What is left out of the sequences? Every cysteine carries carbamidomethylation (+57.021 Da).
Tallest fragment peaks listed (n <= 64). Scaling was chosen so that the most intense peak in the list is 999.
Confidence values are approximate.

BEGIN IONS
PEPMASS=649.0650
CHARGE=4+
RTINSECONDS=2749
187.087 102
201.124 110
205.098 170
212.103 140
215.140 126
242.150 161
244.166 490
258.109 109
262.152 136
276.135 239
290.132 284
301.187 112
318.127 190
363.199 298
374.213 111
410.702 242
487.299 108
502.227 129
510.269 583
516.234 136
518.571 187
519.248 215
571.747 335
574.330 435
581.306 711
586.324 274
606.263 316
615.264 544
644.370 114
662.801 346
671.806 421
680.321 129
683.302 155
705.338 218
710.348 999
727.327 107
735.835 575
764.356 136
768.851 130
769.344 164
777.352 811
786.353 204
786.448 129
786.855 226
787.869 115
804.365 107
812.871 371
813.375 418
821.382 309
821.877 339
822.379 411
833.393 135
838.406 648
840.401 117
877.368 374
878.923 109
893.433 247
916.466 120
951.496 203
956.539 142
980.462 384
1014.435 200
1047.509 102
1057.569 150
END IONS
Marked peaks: y2 at 262.152; y3 at 363.199; y4 at 510.269; y5 at 581.306; y6 at 710.348; y7 at 838.406; y8 at 951.496; b4 at 502.227; b7 at 877.368; b8 at 1014.435; b9++ at 571.747; b10++ at 615.264; b11++ at 671.806; b12++ at 735.835; b13++ at 786.353; b14++ at 821.877; y7-NH3 at 821.382; y7-H2O++ at 410.702; b10-H2O++ at 606.263; b11-H2O++ at 662.801; b12-NH3++ at 727.327; b13-H2O++ at 777.352; b14-H2O++ at 812.871; int(SL) at 201.124; int(LQ) at 242.150; int(QE) at 258.109; b13++ M+1 at 786.855; b14-H2O++ M+1 at 813.375; b14++ M+1 at 822.379
Suggested sequence: ERESPYDHQSLQTALQEAFTSR
Match probability: 0.99
PTMs: none
Calculated mass: 2592.2205 Da
Precursor mass error: +4.0 ppm
Backbone bonds with an ion: 15 of 21
From protein: Epithelial cell adhesion molecule (Epcam, Q99JW5)
Species: Mus musculus
Stretches of unproven order: E1-S4, P5-D7, S21-R22

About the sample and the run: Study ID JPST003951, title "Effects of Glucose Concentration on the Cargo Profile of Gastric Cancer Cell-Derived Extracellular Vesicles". Organism: Mus musculus. Sample conditions: strain: GAN-KP gastric cancer cells; material: extracellular vesicles from conditioned medium. Peptides were generated by digestion with trypsin. Acquired on Q Exactive.